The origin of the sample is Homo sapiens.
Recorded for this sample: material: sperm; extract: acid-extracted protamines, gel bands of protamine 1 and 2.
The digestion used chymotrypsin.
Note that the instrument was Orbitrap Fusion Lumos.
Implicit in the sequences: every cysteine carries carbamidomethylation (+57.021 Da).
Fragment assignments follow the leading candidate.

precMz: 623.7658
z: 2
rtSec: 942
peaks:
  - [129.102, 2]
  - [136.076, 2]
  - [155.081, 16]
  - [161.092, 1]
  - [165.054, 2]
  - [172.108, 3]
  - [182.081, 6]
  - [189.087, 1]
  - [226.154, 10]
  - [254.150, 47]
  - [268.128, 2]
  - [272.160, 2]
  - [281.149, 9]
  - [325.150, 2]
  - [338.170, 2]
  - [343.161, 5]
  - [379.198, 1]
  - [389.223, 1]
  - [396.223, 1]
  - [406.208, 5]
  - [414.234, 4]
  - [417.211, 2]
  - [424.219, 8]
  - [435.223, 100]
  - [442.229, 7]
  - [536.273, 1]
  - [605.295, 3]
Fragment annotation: 182.08 [y(1) +Y]; 281.15 [y(2) +V]; 338.17 [y(3) +G]; 435.22 [y(4) +P]; 536.27 [y(5) +T]; 417.21 [y(4)-H2O]; 605.30 [y(6)-H2O]; 155.08 [internal-PG]; 161.09 [internal-ST-CO]; 189.09 [internal-ST]; 254.15 [internal-PGV]; 343.16 [internal-STPG]; 136.08 [imm. Y]
Candidate sequences:
1. SSTCSTSTPGVY, fairly confident, 90%
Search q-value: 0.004; From protein: Chymotrypsinogen A (P00766); Residues: 217-228; Species: Bos taurus; Neutral mass: 1245.517 Da; Residues the ladder does not order: S1-S7